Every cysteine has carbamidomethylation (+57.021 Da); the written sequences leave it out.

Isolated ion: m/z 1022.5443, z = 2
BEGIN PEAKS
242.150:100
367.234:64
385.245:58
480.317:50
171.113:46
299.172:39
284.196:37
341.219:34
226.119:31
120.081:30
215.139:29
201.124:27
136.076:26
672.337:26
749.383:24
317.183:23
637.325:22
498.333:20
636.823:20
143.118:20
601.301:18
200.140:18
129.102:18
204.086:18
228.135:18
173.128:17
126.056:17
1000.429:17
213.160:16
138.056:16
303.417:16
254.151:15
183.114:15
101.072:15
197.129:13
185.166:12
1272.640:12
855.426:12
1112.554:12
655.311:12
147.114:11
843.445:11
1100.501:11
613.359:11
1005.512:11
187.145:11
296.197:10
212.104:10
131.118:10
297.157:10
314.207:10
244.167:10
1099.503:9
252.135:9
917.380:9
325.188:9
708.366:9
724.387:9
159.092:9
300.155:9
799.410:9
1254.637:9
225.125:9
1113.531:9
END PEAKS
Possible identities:
1. AVLTIDETGTEAAAATVLQVA	90%
Modified residues: none
Elemental formula: C88H150N22O33
Monoisotopic mass: 2043.0736 Da
Precursor error: +0.2 ppm
Explained intensity: 39%
Cleavages seen: 8 of 20
Protein: Alpha-1-antitrypsin 1-4 (Serpina1d, Q00897)
Protein positions: 355-375
Precursor neutral mass: 2043.074 Da
Fragment matches: y3 +QVA = 317.183 | b2 +AV = 171.113 | b3 +L = 284.196 | b4 +T = 385.245 | b5 +I = 498.333 | b6 +D = 613.359 | b8 +ET = 843.445 | b13 = 1272.640 | y3-H2O = 299.172 | y3-NH3 = 300.155 | b4-H2O = 367.234 | b5-H2O = 480.317 | b7-H2O = 724.387 | b11-H2O = 1112.554 | b13-H2O = 1254.637 | a2 = 143.118 | VLT-H2O internal = 296.197 | VLT internal = 314.207 | VLQ internal = 341.219 | Imm-Q = 101.072

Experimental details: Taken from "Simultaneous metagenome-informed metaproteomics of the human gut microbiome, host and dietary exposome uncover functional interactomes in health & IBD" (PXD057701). The study covers Homo sapiens and Mus musculus. Stool lysed in 5% SDS, S-trap tryptic digestion, Oasis HLB cleanup; nanoUPLC HSS T3 C18, 155 min gradient; Q Exactive HF-X data-dependent Top10 label-free acquisition. Enzymatic digestion was performed using trypsin. Fragmentation was done with HCD.